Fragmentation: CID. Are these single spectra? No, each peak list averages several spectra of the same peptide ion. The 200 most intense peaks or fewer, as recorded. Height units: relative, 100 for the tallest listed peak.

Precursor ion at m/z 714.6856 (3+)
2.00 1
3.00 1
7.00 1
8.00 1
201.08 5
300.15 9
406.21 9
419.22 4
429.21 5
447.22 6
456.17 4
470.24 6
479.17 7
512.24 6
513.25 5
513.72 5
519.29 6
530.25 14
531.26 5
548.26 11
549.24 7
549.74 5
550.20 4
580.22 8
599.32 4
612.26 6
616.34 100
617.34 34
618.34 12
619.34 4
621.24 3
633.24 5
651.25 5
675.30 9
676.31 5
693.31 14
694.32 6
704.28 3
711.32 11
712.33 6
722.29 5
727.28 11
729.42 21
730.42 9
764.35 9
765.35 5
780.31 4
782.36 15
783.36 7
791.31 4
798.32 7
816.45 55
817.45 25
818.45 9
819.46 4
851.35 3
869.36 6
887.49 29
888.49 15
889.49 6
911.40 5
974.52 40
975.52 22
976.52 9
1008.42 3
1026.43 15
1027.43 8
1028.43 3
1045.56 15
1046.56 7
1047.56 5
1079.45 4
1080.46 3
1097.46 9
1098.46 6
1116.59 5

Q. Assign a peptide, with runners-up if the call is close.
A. EAVFTYAEDAASASLPLMQK
Reliability: 0.99

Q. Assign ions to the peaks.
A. b2 at 201.08, b3 at 300.15, y3 at 406.21, a4 at 419.22, b4-H2O at 429.21, b4 at 447.22, internal PLMQ at 470.24, internal YAED at 479.17, y4 at 519.29, b5-H2O at 530.25, b5-H2O iso1 at 531.26, b5 at 548.26, y5-NH3 at 599.32, y5 at 616.34, y5 iso1 at 617.34, y5 iso2 at 618.34, y5 iso3 at 619.34, b6-H2O at 693.31, b6-H2O iso1 at 694.32, b6 at 711.32, b6 iso1 at 712.33, y6 at 729.42, y6 iso1 at 730.42, b7-H2O at 764.35, b7-H2O iso1 at 765.35, b7 at 782.36, b7 iso1 at 783.36, y7 at 816.45, y7 iso1 at 817.45, y7 iso2 at 818.45, y7 iso3 at 819.46, y8 at 887.49, y8 iso1 at 888.49, y8 iso2 at 889.49, b8 at 911.40, y9 at 974.52, y9 iso1 at 975.52, y9 iso2 at 976.52, b9-H2O at 1008.42, b9 at 1026.43, b9 iso1 at 1027.43, b9 iso2 at 1028.43, y10 at 1045.56, y10 iso1 at 1046.56, y10 iso2 at 1047.56, b10-H2O at 1079.45, b10-H2O iso1 at 1080.46, b10 at 1097.46, b10 iso1 at 1098.46, y11 at 1116.59

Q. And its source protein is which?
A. Phenylalanine/tyrosine ammonia-lyase (PAL1, Q8VXG7), residues 560 to 579.

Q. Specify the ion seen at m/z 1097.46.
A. The ion observed at m/z 1097.46 is b10. It represents the first 10 residues (EAVFTYAEDA), charge 1+.

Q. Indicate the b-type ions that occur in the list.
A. b2, b3, b4, b5, b6, b7, b8, b9 and b10.